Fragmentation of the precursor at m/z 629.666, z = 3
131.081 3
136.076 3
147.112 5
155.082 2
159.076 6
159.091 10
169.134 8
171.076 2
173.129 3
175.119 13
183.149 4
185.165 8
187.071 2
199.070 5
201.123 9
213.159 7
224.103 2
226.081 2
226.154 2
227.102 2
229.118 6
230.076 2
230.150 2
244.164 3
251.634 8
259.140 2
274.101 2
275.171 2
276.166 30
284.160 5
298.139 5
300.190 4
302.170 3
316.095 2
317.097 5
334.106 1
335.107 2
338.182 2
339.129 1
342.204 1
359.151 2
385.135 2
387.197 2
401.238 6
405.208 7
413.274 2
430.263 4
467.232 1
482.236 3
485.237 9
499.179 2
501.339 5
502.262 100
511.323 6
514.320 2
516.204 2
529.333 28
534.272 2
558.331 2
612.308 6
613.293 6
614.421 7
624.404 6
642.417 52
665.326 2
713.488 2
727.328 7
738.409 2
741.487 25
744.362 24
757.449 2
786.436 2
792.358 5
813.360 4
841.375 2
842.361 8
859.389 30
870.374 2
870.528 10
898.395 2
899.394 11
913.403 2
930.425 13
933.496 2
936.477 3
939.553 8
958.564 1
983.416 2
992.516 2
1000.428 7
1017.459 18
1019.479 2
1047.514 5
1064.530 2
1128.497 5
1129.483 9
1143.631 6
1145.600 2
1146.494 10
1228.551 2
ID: KTSLVIVESADNQPETR
P(correct): 99%
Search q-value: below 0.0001 | Precursor neutral mass: 1885.976 Da | Residues whose order the peaks leave open: K1-T2, S3-L4, N12-Q13
Peaks accounted for:
175.12	y1
276.17	y2
405.21	y3
502.26	y4
251.63	y4++
744.36	y6
859.39	y7
930.43	y8
1017.46	y9
1146.49	y10
230.15	b2
430.26	b4
529.33	b5
642.42	b6
741.49	b7
870.53	b8
1143.63	b11
259.14	y2-NH3
387.20	y3-H2O
485.24	y4-NH3
612.31	y5-H2O
613.29	y5-NH3
841.38	y7-H2O
842.36	y7-NH3
913.40	y8-NH3
1000.43	y9-NH3
1128.50	y10-H2O
1129.48	y10-NH3
1228.55	y11-NH3
511.32	b5-H2O
624.40	b6-H2O
939.55	b9-H2O
501.34	a5
614.42	a6
713.49	a7
131.08	SA-CO internal
159.08	SA internal
173.13	SL-CO internal
185.17	LV-CO internal
187.07	AD internal
201.12	SL internal
213.16	LV internal
227.10	PE internal
229.12	VE internal
230.08	DN internal
274.10	SAD internal
284.16	TSL-H2O internal
300.19	SLV internal
302.17	TSL internal
342.20	IVE internal
401.24	TSLV internal
413.27	SLVI internal

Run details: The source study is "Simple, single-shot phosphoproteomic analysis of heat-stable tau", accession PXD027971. The study's record names Macaca mulatta and Rattus norvegicus. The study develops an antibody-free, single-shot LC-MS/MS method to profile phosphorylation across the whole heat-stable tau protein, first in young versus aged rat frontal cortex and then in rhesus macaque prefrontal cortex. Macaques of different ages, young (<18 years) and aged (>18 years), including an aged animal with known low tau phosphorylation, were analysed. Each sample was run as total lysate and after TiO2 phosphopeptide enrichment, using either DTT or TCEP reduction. Sample conditions: material: dorsolateral prefrontal cortex; time: 19.5 years of age; age group: aged, low tau phosphorylation; extract: heat-stable fraction, total lysate (unenriched). For digestion, trypsin was used. Instrument of acquisition: Q Exactive.